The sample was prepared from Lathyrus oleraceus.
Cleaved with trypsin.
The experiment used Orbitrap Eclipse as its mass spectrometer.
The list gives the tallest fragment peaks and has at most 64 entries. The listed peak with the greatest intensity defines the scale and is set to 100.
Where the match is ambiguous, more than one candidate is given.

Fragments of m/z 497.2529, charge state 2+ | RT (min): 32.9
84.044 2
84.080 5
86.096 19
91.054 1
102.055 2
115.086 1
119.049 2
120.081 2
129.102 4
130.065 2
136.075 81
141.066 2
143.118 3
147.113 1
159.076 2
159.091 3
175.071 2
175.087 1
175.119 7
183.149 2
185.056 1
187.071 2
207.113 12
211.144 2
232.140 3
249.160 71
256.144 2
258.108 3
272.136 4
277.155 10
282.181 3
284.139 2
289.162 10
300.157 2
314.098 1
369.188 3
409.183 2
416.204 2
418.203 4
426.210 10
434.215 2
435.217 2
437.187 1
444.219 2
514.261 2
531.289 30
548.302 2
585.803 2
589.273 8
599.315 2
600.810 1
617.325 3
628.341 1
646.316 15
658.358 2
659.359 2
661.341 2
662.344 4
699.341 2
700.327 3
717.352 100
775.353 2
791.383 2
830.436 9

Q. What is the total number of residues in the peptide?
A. 8 residues long.

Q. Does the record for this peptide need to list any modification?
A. No, none to report.

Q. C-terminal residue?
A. Arginine (R).

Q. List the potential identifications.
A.
- YIADLENR: 99%

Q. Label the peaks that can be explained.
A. 175.119 (y1) | 289.162 (y2) | 418.203 (y3) | 531.289 (y4) | 646.316 (y5) | 717.352 (y6) | 830.436 (y7) | 277.155 (b2) | 272.136 (y2-NH3) | 514.261 (y4-NH3) | 699.341 (y6-H2O) | 700.327 (y6-NH3) | 249.160 (a2) | 159.076 (internal AD-CO) | 187.071 (internal AD) | 300.157 (internal IAD) | 84.044 (immonium E-H2O) | 86.096 (immonium L/I) | 102.055 (immonium E) | 136.075 (immonium Y)